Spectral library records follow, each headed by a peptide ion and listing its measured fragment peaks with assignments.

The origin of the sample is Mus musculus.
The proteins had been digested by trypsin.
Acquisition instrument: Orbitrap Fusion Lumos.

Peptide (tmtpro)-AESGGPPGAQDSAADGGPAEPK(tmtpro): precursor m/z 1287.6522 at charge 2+
• 118.7496 2
• 149.1861 2
• 149.1943 2
• 149.2030 2
• 149.2220 3
• 149.2312 2
• 180.6777 2
• 200.1985 2
• 201.3329 2
• 230.1698 7
• 258.6001 2
• 278.9932 2
• 293.1439 2
• 305.2136 5 (cleaved tag)
• 348.2569 4 (a1)
• 376.2515 11 (b1)
• 388.2882 2
• 404.5320 2
• 451.2299 2 (int(PPGAQ))
• 451.3201 8 (y1)
• 477.2993 3 (a2)
• 505.2934 13 (b2)
• 547.3688 4
• 548.3723 100 (y2)
• 566.2552 4 (int(PPGAQD))
• 592.3254 8 (b3)
• 598.3022 2
• 625.2821 2
• 649.0046 2
• 649.3483 8 (b4)
• 659.4048 8 (y3-H2O)
• 677.4150 7 (y3)
• 678.3671 3
• 705.4954 4
• 706.3687 25 (b5)
• 803.4213 8 (b6)
• 814.3412 2
• 845.5046 11 (y5)
• 902.5262 8 (y6)
• 910.3911 7
• 957.4938 5 (b8)
• 959.5475 14 (y7)
• 966.0966 2
• 1000.5392 5 (a9)
• 1028.5304 10 (b9)
• 1056.5712 3 (y8-H2O)
• 1074.5774 5 (y8)
• 1145.6050 5 (y9)
• 1156.5928 5 (b10)
• 1216.6454 3 (y10)
• 1271.6158 9 (b11)
• 1303.6781 5 (y11)
• 1358.6467 4 (b12)
• 1429.6847 4 (b13)
• 1500.7244 4 (b14)
• 1546.7570 3 (y13)
• 1615.7490 9 (b15)
• 1729.7831 4 (b17)
• 1868.9182 4 (y17)
How sure: confident

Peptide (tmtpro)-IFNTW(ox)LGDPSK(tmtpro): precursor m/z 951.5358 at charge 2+
• 110.3275 3
• 120.2916 5
• 136.0755 3
• 163.2894 3
• 163.3424 4
• 175.0863 5
• 226.1178 9
• 230.1701 18
• 232.1765 5
• 304.2310 5
• 305.2145 24 (cleaved tag)
• 314.7406 4
• 339.2011 4
• 342.0727 4
• 364.5283 4
• 388.2872 6
• 390.3039 27 (a1)
• 418.2985 43 (b1)
• 440.2829 7
• 451.3200 21 (y1)
• 468.2789 30
• 484.3154 8
• 488.2118 5 (int(W(ox)LGD))
• 531.3823 6
• 538.3505 5 (y2)
• 565.3682 16 (b2)
• 634.4089 4
• 635.4047 100 (y3)
• 644.1907 4
• 647.3669 5
• 679.4094 13 (b3)
• 693.3902 5
• 750.4319 8 (y4)
• 752.4601 6 (a4)
• 780.4572 16 (b4)
• 807.4520 14 (y5)
• 920.5388 8 (y6)
• 982.5336 19 (b5)
• 1095.6167 8 (b6)
• 1123.6246 5
• 1152.6385 5 (b7)
• 1249.6564 6 (b8-H2O)
• 1267.6637 19 (b8)
• 1419.1372 5
• 1484.7522 5
• 1725.9113 5
• 1741.9254 7
• 1746.9391 8
• 1869.9718 5
How sure: probable

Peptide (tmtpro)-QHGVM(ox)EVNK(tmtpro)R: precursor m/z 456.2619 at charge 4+
• 110.0711 81 (immonium H)
• 157.0967 2 (int(GV))
• 174.1071 2
• 175.1185 13 (y1)
• 195.0872 6 (int(HG))
• 213.0867 2
• 221.1024 2
• 230.1697 6
• 248.1931 2
• 288.2023 3
• 294.1551 3 (int(HGV))
• 304.2301 2
• 305.2137 18 (cleaved tag)
• 321.2086 5
• 322.2403 11
• 388.2874 5
• 395.2476 2
• 405.2773 18 (a1)
• 432.2690 3
• 433.2722 100 (b1)
• 451.3185 3
• 505.3297 3
• 522.3565 3
• 525.3094 11
• 542.3359 33 (a2)
• 551.8349 2
• 553.3042 6 (b2-NH3)
• 570.3307 44 (b2)
• 599.3564 5 (a3)
• 599.3854 3
• 610.3260 3 (b3-NH3)
• 627.3518 49 (b3)
• 632.8972 3
• 661.4319 2
• 698.4257 20 (a4)
• 704.4343 5 (y3-NH3)
• 726.4200 9 (b4)
• 809.4562 3 (b5-CH4SO)
• 820.5304 6 (y4)
• 847.5325 8
• 871.4728 3
• 872.4741 7
• 873.4559 5 (b5)
• 874.5417 7
• 931.5626 7 (y5-H2O)
• 946.5737 5
• 949.5716 5 (y5)
• 959.5380 2
• 971.5408 3
• 975.5537 3
• 1002.4974 2 (b6)
• 1005.5865 3
• 1027.5602 4
• 1028.5625 10
• 1032.6096 24 (y6-CH4SO)
• 1096.6077 5 (y6)
• 1131.6798 14 (y7-CH4SO)
• 1188.6997 29 (y8-CH4SO)
• 1212.6953 3
• 1252.6956 5 (y8)
• 1265.7881 8
• 1325.7605 9 (y9-CH4SO)
• 1366.8606 4
• 1758.0182 4
How sure: confident

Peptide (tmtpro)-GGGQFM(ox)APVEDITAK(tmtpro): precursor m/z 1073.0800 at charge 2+
• 139.8962 13
• 142.5993 13
• 149.1872 13
• 149.1994 17
• 149.2177 35
• 149.2296 14
• 184.2330 16
• 196.9671 16
• 223.8246 18
• 230.1700 45
• 286.1524 16
• 305.2135 39 (cleaved tag)
• 321.2091 31
• 334.8668 17
• 388.2878 20
• 401.8688 18
• 441.1981 41 (int(PVED))
• 451.0514 18
• 451.3199 95 (y1)
• 451.6683 18
• 505.7886 17
• 513.8831 19
• 522.3563 51 (y2)
• 576.3416 33 (a4)
• 604.3375 72 (b4)
• 623.4037 82 (y3)
• 723.4095 68 (a5)
• 736.4872 38 (y4)
• 751.4075 69 (b5)
• 834.4410 63 (b6-CH4SO)
• 851.5139 30 (y5)
• 860.7957 18
• 898.4427 55 (b6)
• 905.4802 73 (b7-CH4SO)
• 969.4764 56 (b7)
• 980.5597 34 (y6)
• 1101.6090 29
• 1176.6802 100 (y8)
• 1247.7113 29 (y9)
• 1345.6672 56 (b11-CH4SO)
• 1542.7993 24
• 1926.0311 35
• 2081.1453 54
How sure: confident